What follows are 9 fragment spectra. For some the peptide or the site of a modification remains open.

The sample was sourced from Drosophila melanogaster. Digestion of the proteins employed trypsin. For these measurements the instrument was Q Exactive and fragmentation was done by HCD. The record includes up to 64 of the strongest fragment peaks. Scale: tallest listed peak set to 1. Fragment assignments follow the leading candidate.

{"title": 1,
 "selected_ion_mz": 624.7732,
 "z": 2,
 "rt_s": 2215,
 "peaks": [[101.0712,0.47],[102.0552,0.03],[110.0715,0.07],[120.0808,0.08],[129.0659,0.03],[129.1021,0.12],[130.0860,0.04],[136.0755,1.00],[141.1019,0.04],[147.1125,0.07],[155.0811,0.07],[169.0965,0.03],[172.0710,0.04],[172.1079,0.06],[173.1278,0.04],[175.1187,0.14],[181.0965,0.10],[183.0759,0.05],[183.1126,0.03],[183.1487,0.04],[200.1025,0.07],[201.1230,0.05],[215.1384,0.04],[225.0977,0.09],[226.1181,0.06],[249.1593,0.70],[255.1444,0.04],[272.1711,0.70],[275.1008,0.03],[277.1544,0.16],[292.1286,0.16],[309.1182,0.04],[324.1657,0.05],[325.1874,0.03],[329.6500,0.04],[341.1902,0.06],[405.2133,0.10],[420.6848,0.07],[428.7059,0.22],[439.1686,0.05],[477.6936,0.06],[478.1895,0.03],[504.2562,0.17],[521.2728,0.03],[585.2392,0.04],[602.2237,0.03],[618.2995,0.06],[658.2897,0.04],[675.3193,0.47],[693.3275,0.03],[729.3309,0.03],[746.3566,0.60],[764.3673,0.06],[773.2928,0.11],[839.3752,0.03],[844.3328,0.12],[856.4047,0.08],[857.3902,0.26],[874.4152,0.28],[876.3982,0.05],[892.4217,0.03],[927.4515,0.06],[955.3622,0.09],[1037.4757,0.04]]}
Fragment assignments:
- imm. Q, 101.0712
- int. AG, 129.0659
- imm. Y, 136.0755
- int. GN, 172.0710
- int. QA-CO, 172.1079
- y_1, 175.1187
- int. QA, 200.1025
- a_2, 249.1593
- y_2-NH3, 255.1444
- y_2, 272.1711
- b_2, 277.1544
- int. YQ, 292.1286
- y_3-H3PO4, 341.1902
- b_3, 405.2133
- y_3, 439.1686
- y_8-H2O 2+, 477.6936
- y_8-NH3 2+, 478.1895
- y_4-H3PO4, 504.2562
- y_5-H3PO4, 618.2995
- y_6-H3PO4, 675.3193
- y_7-H3PO4, 746.3566
- y_6, 773.2928
- y_7, 844.3328
- y_8-H3PO4, 874.4152
- y_8-NH3, 955.3622
- y_9-H3PO4, 1037.4757
Likeliest peptide: LYQAGNYS[Phospho]PR - secure, 99%
Chemical formula: C52H78N15O19P

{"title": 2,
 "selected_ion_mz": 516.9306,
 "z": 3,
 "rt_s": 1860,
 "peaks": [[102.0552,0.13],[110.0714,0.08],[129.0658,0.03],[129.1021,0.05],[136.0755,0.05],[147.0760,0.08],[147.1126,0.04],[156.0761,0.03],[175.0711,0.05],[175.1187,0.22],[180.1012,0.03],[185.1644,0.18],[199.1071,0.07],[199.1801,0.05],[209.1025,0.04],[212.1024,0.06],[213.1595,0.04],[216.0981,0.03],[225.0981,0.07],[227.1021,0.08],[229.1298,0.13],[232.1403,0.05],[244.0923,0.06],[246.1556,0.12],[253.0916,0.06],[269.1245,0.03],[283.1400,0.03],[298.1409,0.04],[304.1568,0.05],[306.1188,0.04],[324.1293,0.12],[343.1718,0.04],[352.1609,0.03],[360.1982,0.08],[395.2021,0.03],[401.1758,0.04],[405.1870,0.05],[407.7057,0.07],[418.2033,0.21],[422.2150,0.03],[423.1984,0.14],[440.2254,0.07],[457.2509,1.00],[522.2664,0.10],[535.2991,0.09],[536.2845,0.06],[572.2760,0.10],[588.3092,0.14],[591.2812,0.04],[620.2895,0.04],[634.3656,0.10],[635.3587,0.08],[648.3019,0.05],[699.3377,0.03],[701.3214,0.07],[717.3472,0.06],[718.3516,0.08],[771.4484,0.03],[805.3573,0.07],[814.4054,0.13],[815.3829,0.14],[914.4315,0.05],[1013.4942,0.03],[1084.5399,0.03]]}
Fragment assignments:
- imm. E, 102.0552
- imm. H, 110.0714
- y_1, 175.1187
- a_2, 185.1644
- int. HA, 209.1025
- int. PN, 212.1024
- b_2, 213.1595
- int. NE-CO, 216.0981
- int. N[Deamidated]H-CO, 225.0981
- y_4 2+, 229.1298
- int. NE, 244.0923
- y_2, 246.1556
- int. N[Deamidated]H, 253.0916
- int. PNA, 283.1400
- int. N[Deamidated]HA, 324.1293
- y_3-NH3, 343.1718
- int. VN[Deamidated]H, 352.1609
- y_3, 360.1982
- int. VN[Deamidated]HA, 423.1984
- y_4-NH3, 440.2254
- y_4, 457.2509
- b_5, 536.2845
- y_5, 572.2760
- b_6, 635.3587
- y_6, 701.3214
- y_13 2+, 718.3516
- y_8, 914.4315
- y_9, 1013.4942
- y_10, 1084.5399
Likeliest peptide: IVN[Deamidated]HAVVNEDPNAR - probable, 95%
Chemical formula: C65H105N21O23

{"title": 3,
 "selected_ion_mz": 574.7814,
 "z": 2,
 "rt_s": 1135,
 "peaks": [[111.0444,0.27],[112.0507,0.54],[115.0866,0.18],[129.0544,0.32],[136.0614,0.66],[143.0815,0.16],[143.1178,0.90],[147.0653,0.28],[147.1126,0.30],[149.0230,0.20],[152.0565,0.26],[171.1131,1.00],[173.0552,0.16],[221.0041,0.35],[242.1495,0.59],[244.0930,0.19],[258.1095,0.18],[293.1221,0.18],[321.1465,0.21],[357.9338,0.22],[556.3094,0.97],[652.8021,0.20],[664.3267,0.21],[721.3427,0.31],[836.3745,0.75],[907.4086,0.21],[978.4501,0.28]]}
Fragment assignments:
- int. AA-CO, 115.0866
- int. AA, 143.0815
- a_2, 143.1178
- y_1, 147.1126
- b_2, 171.1131
- int. N[Deamidated]G, 173.0552
- b_3, 242.1495
- int. AN[Deamidated]G, 244.0930
- int. AAN[Deamidated], 258.1095
- y_8, 664.3267
- y_9, 721.3427
- y_10, 836.3745
- y_11, 907.4086
- y_12, 978.4501
Likeliest peptide: AVAAN[Deamidated]GGGSASSAK - probable, 90%
Chemical formula: C45H77N15O20
Protein match: Aluminum tubes, isoform G (alt, Q960Y8)

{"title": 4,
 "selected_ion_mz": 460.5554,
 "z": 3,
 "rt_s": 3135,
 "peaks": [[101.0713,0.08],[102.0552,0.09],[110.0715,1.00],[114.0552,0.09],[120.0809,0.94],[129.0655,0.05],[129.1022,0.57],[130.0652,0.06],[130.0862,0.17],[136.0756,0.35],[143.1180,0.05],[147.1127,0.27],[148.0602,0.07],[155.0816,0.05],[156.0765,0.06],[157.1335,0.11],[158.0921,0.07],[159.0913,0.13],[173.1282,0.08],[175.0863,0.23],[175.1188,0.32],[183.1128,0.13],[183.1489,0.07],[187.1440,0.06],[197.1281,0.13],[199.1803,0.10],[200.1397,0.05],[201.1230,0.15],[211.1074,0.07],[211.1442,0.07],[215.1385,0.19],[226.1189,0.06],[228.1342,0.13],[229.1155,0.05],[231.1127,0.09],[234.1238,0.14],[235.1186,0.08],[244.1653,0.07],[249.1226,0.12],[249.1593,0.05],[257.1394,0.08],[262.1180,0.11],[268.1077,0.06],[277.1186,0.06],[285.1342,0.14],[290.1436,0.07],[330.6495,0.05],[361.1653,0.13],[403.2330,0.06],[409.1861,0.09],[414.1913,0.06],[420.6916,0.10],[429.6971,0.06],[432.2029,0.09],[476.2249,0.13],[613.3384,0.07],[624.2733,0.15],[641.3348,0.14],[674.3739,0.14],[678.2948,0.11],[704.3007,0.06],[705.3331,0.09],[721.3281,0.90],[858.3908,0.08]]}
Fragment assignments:
- int. GA-CO, 101.0713
- imm. H, 110.0715
- imm. F, 120.0809
- int. GA, 129.0655
- int. PG, 155.0816
- y_1-NH3, 158.0921
- y_1, 175.1188
- a_2, 200.1397
- b_2-NH3, 211.1074
- int. PGA, 226.1189
- b_2, 228.1342
- int. NF-CO, 234.1238
- int. HP, 235.1186
- int. FH-CO, 257.1394
- int. NF, 262.1180
- int. FH, 285.1342
- y_7 2+, 361.1653
- int. NFF, 409.1861
- y_8-H2O 2+, 420.6916
- y_8 2+, 429.6971
- int. FFH, 432.2029
- y_6, 624.2733
- y_7-NH3, 704.3007
- y_7, 721.3281
- y_8, 858.3908
Likeliest peptide: INFFHPGATM[Dioxidation]GR - outside chance, 35% / none of these - favoured, 65%

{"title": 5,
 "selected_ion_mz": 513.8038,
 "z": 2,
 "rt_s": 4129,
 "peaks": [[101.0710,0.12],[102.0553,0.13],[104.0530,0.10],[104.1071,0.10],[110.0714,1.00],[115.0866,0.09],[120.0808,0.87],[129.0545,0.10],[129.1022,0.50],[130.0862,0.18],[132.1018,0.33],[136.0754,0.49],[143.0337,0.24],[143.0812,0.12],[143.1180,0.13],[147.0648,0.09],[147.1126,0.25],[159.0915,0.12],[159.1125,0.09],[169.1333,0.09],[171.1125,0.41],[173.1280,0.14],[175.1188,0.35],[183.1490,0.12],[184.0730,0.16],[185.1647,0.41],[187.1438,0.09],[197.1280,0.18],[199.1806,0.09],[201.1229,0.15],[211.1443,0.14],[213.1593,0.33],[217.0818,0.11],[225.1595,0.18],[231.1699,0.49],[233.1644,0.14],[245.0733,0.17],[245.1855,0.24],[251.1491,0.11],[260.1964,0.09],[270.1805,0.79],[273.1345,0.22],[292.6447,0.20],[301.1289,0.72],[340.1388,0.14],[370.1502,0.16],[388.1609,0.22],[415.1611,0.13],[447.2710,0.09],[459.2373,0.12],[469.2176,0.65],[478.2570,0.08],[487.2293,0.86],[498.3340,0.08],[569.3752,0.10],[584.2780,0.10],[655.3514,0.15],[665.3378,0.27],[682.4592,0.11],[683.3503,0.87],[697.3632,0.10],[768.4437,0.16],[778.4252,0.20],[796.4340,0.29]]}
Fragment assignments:
- imm. H, 110.0714
- y_1, 132.1018
- imm. Y, 136.0754
- int. VP-CO, 169.1333
- int. VP, 197.1280
- y_2-H2O, 213.1593
- y_2, 231.1699
- a_2, 273.1345
- b_5 2+, 292.6447
- b_2, 301.1289
- b_3-H2O, 370.1502
- b_3, 388.1609
- a_4, 459.2373
- b_4-H2O, 469.2176
- b_4, 487.2293
- b_5, 584.2780
- a_6, 655.3514
- b_6-H2O, 665.3378
- b_6, 683.3503
- a_7, 768.4437
- b_7-H2O, 778.4252
- b_7, 796.4340
Likeliest peptide: HYSVPVIVL - secure, 99%
Chemical formula: C50H79N11O12
Protein match: Translation initiation factor eIF2B subunit beta (eIF2Bbeta, O76863)
Specificity: one end was not made by the enzyme

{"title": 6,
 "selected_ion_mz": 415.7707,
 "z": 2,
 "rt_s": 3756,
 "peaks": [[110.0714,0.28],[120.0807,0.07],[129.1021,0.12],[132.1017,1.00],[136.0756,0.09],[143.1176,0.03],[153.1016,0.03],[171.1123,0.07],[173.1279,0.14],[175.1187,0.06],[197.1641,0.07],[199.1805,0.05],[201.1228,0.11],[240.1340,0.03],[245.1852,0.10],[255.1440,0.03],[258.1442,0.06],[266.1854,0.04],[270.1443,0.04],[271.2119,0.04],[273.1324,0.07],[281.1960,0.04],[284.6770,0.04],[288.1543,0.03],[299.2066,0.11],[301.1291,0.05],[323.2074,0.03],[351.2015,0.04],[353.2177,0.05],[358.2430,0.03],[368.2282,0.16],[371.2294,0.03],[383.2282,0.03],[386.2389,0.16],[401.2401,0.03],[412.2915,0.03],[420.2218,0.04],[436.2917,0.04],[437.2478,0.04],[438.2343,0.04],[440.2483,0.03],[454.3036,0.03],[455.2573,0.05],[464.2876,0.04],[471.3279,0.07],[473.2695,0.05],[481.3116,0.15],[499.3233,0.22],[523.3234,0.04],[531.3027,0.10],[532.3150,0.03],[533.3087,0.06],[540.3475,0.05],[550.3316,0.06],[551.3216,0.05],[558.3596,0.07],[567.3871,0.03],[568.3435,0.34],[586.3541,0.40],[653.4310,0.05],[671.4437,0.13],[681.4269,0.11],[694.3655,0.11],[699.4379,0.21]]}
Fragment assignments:
- y_1, 132.1017
- int. GI-CO, 143.1176
- int. GI, 171.1123
- int. IS-CO, 173.1279
- int. IS, 201.1228
- int. GIS-H2O, 240.1340
- y_2, 245.1852
- int. GIS, 258.1442
- int. SLS-H2O, 270.1443
- a_3, 271.2119
- b_3-H2O, 281.1960
- b_6-H2O 2+, 284.6770
- int. SLS, 288.1543
- b_3, 299.2066
- a_4, 358.2430
- b_4-H2O, 368.2282
- int. GISL, 371.2294
- b_4, 386.2389
- int. ISLS, 401.2401
- a_5, 471.3279
- b_5-H2O, 481.3116
- b_5, 499.3233
- a_6, 558.3596
- b_6-H2O, 568.3435
- b_6, 586.3541
- a_7, 671.4437
- b_7-H2O, 681.4269
- b_7, 699.4379
Likeliest peptide: KGISLSLI - secure, 98%
Chemical formula: C38H71N9O11
Protein match: RNA polymerase II transcriptional coactivator (Ssb-c31a, Q9VLR5)
Specificity: one end was not made by the enzyme

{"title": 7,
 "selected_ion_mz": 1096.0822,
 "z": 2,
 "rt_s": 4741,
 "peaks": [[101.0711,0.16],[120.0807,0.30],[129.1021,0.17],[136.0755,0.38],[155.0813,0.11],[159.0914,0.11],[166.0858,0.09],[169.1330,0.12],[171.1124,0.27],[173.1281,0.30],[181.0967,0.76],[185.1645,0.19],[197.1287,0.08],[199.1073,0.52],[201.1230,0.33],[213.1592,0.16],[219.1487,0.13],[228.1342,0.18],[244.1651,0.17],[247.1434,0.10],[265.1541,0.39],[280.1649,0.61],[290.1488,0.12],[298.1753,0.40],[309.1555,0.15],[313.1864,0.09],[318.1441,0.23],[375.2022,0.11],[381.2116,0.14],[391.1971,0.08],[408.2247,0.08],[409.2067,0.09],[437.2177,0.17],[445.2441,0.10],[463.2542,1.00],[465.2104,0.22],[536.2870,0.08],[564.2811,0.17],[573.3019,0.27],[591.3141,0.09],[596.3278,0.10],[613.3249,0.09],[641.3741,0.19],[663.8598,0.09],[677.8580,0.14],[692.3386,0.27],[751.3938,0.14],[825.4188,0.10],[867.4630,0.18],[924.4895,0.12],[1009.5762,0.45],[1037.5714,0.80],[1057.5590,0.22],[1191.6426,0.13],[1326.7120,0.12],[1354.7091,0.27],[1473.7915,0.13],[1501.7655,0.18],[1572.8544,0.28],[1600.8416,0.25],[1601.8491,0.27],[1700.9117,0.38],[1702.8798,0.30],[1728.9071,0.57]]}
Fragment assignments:
- imm. Q, 101.0711
- imm. F, 120.0807
- imm. Y, 136.0755
- int. PG, 155.0813
- y_1, 166.0858
- int. VA, 171.1124
- int. TV-CO, 173.1281
- int. PT-H2O, 181.0967
- a_2, 185.1645
- int. PT, 199.1073
- int. TV, 201.1230
- b_2, 213.1592
- int. VQ, 228.1342
- y_2-H2O, 247.1434
- y_2, 265.1541
- int. PTV-H2O, 280.1649
- int. PTV, 298.1753
- int. PGY, 318.1441
- int. FVQ, 375.2022
- y_4-H2O, 445.2441
- y_4, 463.2542
- int. PGYF, 465.2104
- int. PGYFV, 564.2811
- y_5-H2O, 573.3019
- y_5, 591.3141
- b_13 2+, 596.3278
- b_7, 641.3741
- b_14 2+, 677.8580
- int. PGYFVQ, 692.3386
- b_15 2+, 751.3938
- b_9, 867.4630
- b_10, 924.4895
- a_11, 1009.5762
- b_11, 1037.5714
- b_13, 1191.6426
- a_14, 1326.7120
- b_14, 1354.7091
- a_15, 1473.7915
- b_15, 1501.7655
- a_16, 1572.8544
- b_16, 1600.8416
- b_16 M+1, 1601.8491
- a_17, 1700.9117
- b_17, 1728.9071
Likeliest peptide: LVAGGSRPEGLPGYFVQPTVF - secure, 99%
Chemical formula: C103H155N25O28
Specificity: one end was not made by the enzyme

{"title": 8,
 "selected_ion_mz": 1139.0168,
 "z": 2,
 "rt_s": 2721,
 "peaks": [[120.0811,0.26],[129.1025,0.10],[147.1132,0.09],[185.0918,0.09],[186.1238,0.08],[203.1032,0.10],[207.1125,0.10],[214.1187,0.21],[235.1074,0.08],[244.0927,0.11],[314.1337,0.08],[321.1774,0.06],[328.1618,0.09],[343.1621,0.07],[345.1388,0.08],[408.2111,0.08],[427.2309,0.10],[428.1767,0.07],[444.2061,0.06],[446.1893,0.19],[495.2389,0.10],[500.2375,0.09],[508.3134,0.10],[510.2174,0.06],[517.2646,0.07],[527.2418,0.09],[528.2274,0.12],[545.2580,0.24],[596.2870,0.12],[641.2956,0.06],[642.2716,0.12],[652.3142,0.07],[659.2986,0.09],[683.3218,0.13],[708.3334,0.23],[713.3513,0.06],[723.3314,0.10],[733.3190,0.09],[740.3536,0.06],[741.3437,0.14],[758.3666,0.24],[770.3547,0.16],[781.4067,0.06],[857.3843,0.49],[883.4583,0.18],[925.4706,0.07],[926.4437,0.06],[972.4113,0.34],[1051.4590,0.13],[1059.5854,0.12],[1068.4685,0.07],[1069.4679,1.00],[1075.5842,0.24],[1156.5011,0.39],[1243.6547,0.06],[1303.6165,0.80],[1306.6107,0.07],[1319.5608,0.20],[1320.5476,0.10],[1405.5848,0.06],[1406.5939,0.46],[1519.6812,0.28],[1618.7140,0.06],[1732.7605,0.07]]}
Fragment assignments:
- y_1-H2O, 129.1025
- y_1, 147.1132
- b_2-H2O, 185.0918
- int. NV-CO, 186.1238
- b_2, 203.1032
- int. NV, 214.1187
- int. EN, 244.0927
- b_3-H2O, 314.1337
- y_3, 321.1774
- int. NVN, 328.1618
- int. ENV, 343.1621
- int. TEN, 345.1388
- y_4, 408.2111
- int. NVNV, 427.2309
- b_4-H2O, 428.1767
- int. TENV, 444.2061
- b_4, 446.1893
- y_5, 495.2389
- a_5, 517.2646
- b_5-H2O, 527.2418
- b_5-NH3, 528.2274
- b_5, 545.2580
- y_6, 596.2870
- b_6-H2O, 641.2956
- b_6-NH3, 642.2716
- b_6, 659.2986
- y_7, 683.3218
- b_7-H2O, 740.3536
- b_7-NH3, 741.3437
- b_7, 758.3666
- y_8, 770.3547
- y_9, 857.3843
- y_10, 972.4113
- y_11-H2O, 1051.4590
- y_11, 1069.4679
- y_12, 1156.5011
- y_13, 1319.5608
- y_14, 1406.5939
- y_15, 1519.6812
Likeliest peptide: TTENVNVISYSPN[Deamidated]SSSTSSSSK - secure, 99%
Chemical formula: C92H149N25O42
Protein match: LD17962p (stwl, Q9VUE5)

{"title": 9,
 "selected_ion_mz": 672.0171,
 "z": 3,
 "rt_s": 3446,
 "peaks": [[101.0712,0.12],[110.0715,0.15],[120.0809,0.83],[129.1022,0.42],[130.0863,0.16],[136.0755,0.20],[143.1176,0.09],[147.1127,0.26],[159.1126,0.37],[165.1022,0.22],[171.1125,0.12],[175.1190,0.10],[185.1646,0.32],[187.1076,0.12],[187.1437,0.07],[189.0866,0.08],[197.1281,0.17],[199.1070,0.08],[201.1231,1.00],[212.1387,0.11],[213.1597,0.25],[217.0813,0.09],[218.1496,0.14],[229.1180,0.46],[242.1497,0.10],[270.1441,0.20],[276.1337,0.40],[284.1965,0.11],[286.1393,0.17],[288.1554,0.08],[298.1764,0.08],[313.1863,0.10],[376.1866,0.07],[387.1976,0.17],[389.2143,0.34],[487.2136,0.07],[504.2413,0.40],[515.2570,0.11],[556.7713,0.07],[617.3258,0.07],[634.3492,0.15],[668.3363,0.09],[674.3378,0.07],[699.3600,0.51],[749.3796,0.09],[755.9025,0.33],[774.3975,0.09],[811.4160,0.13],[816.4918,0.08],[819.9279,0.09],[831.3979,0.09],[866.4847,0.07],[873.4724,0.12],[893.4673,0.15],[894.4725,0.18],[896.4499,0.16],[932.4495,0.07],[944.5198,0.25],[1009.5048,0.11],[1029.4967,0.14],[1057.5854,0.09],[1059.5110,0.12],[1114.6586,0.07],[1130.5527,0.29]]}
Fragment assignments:
- imm. Q, 101.0712
- imm. F, 120.0809
- y_1-H2O, 129.1022
- y_1-NH3, 130.0863
- int. LG-CO, 143.1176
- y_1, 147.1127
- int. LG, 171.1125
- int. PT, 199.1070
- a_2, 201.1231
- y_2, 218.1496
- b_2, 229.1180
- int. QL, 242.1497
- int. FQ, 276.1337
- int. GIN[Deamidated], 286.1393
- b_3, 376.1866
- y_4, 389.2143
- b_4-NH3, 487.2136
- b_4, 504.2413
- b_5, 617.3258
- b_13 2+, 699.3600
- b_14 2+, 755.9025
- y_16-NH3 2+, 811.4160
- y_16 2+, 819.9279
- y_17 2+, 893.4673
Likeliest peptide: DIFQLGPRPTNTGIN[Deamidated]GNAK - probable, 90%
Chemical formula: C87H140N26O29
Protein match: Interferon-related developmental regulator 1 (Ifrd1, Q9VQI5)